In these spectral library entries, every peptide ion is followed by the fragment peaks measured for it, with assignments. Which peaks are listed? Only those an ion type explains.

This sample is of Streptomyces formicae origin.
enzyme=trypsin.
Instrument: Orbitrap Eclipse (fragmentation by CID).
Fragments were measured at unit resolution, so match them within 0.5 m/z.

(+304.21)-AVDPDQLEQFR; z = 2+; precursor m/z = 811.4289
[
305.14 ... 0.01 = y2-NH3
348.24 ... 0.01 = a1
376.24 ... 0.06 = b1
450.18 ... 0.03 = y3
475.33 ... 0.05 = b2
590.36 ... 0.76 = b3
591.24 ... 0.05 = b3 13C
820.45 ... 0.17 = y6
821.45 ... 0.02 = y6 13C
930.48 ... 0.02 = b6
1032.49 ... 1.00 = y8
1033.48 ... 0.17 = y8 13C
1043.59 ... 0.02 = b7
1147.49 ... 0.07 = y9
1172.65 ... 0.05 = b8
1246.59 ... 0.07 = y10
1300.67 ... 0.02 = b9
1447.70 ... 0.02 = b10
]
Chance of being right: 99%

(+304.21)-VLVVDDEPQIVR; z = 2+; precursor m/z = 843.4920
[
376.22 ... 0.08 = a1
404.32 ... 0.43 = b1
517.33 ... 0.30 = b2
595.47 ... 0.06 = y5-NH3
612.43 ... 0.72 = y5
616.48 ... 0.36 = b3
715.50 ... 0.19 = b4
741.43 ... 1.00 = y6
742.45 ... 0.12 = y6 13C
830.51 ... 0.38 = b5
834.51 ... 0.12 = precursor-H2O(2+)
856.41 ... 0.58 = y7
857.49 ... 0.08 = y7 13C
945.61 ... 0.91 = b6
971.55 ... 0.23 = y8
1070.50 ... 0.50 = y9
1074.57 ... 0.70 = b7
1169.59 ... 0.32 = y10
1282.67 ... 0.83 = y11
1283.68 ... 0.10 = y11 13C
1299.68 ... 0.07 = b9
1511.83 ... 0.10 = b11
]
Chance of being right: 99%

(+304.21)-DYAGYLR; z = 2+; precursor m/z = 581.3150
[
175.07 ... 0.06 = y1
271.18 ... 0.07 = y2-NH3
420.22 ... 0.75 = b1
434.24 ... 0.05 = y3-NH3
572.30 ... 0.34 = precursor-H2O(2+)
654.28 ... 0.10 = b3
711.36 ... 0.19 = b4
742.44 ... 1.00 = y6
743.50 ... 0.08 = y6 13C
874.44 ... 0.50 = b5
987.52 ... 0.42 = b6
]
Chance of being right: 98%

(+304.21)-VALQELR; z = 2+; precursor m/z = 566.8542
[
175.04 ... 0.07 = y1
288.23 ... 0.68 = y2
404.19 ... 0.19 = b1
475.26 ... 0.12 = b2
557.76 ... 0.43 = precursor-H2O(2+)
588.42 ... 0.11 = b3
716.29 ... 0.10 = b4
729.43 ... 0.22 = y6
845.53 ... 1.00 = b5
846.41 ... 0.08 = b5 13C
958.51 ... 0.20 = b6
]
Chance of being right: 99%

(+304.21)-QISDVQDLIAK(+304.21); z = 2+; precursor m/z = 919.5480
[
433.19 ... 0.20 = b1
451.27 ... 0.29 = y1
522.42 ... 0.47 = y2
546.36 ... 0.18 = b2
635.47 ... 0.20 = y3
748.48 ... 0.84 = y4
847.50 ... 0.19 = b5
863.57 ... 0.21 = y5
910.46 ... 0.17 = precursor-H2O(2+)
975.48 ... 0.14 = b6
991.67 ... 0.15 = y6
1090.60 ... 1.00 = y7 or b7
1203.62 ... 0.31 = b8
1204.55 ... 0.06 = b8 13C
1205.66 ... 0.10 = y8
1292.75 ... 0.28 = y9
1316.67 ... 0.77 = b9
1317.75 ... 0.11 = b9 13C
1387.74 ... 0.46 = b10
1405.77 ... 0.31 = y10
]
Chance of being right: 99%